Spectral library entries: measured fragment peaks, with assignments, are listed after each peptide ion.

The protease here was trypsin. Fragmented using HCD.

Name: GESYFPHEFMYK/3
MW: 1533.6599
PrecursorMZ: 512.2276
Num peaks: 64
141.066 67
143.117 10
147.112 20 y1
157.060 8
159.076 84 a2
166.061 7
170.045 3
171.113 23
175.119 7
178.086 4
185.055 4
187.071 43 b2
188.072 4
202.082 38
207.123 4
223.107 100
225.160 4
235.119 33
243.095 22
251.102 45
267.108 9
270.145 8
270.182 12
277.120 6
283.144 14
288.202 41
310.175 23 y2
315.167 4
316.129 3
342.163 68
364.160 16 int. PHE
382.188 3 int. FPH
385.175 3
396.168 8 int. HEF-H2O
414.178 8 int. HEF
427.696 46 y6²⁺
432.691 3
441.217 9 y3
442.171 8
467.217 3 y7-H2O²⁺
474.266 9
476.222 46 y7²⁺
545.219 4 int. HEFM
549.757 12 y8²⁺
566.273 8
588.282 20 y4
621.336 26
642.269 20 int. PHEFM
708.265 3
708.370 45
717.326 31 y5
727.300 4
761.337 3
777.343 4
789.338 4
805.332 14 int. PHEFMY
821.451 23
854.388 32 y6
934.423 3
951.437 67 y7
1039.424 3
1098.508 4 y8
1099.516 9
1100.494 3
Reliability: 0.99